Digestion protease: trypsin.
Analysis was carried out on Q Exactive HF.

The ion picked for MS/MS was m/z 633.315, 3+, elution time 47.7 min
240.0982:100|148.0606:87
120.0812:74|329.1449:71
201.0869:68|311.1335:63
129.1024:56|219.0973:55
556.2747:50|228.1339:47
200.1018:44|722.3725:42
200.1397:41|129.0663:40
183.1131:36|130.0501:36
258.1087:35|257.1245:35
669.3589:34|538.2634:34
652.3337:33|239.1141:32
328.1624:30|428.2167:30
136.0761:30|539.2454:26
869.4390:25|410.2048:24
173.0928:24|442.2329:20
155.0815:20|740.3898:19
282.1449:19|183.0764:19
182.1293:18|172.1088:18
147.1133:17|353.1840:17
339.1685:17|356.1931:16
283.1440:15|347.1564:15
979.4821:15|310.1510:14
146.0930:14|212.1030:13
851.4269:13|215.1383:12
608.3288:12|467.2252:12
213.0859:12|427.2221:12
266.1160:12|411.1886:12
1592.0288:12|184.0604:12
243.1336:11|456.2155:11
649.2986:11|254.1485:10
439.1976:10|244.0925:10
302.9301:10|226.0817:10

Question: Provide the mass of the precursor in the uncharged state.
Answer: M = (m/z − 1.00728) × 3 = 1896.923 Da.

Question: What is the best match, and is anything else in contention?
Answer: QVAEQLAEQVQQAQQAE, 0.99

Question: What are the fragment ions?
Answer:
240.0982,internal EQ-H2O
148.0606,y1
329.1449,y3-H2O
201.0869,y2-H2O
219.0973,y2
556.2747,b5
228.1339,b2
200.1018,internal QA
722.3725,b7-H2O
200.1397,a2
130.0501,y1-H2O
258.1087,internal EQ
257.1245,internal QQ
669.3589,b6
538.2634,b5-H2O
652.3337,b6-NH3
328.1624,internal QQA
428.2167,b4
539.2454,b5-NH3
869.4390,b8
410.2048,b4-H2O
442.2329,internal AEQL
740.3898,b7
282.1449,b3-NH3
172.1088,internal QA-CO
356.1931,internal QVQ
347.1564,y3
979.4821,b9-H2O
851.4269,b8-H2O
411.1886,b4-NH3

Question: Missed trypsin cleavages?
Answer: None present.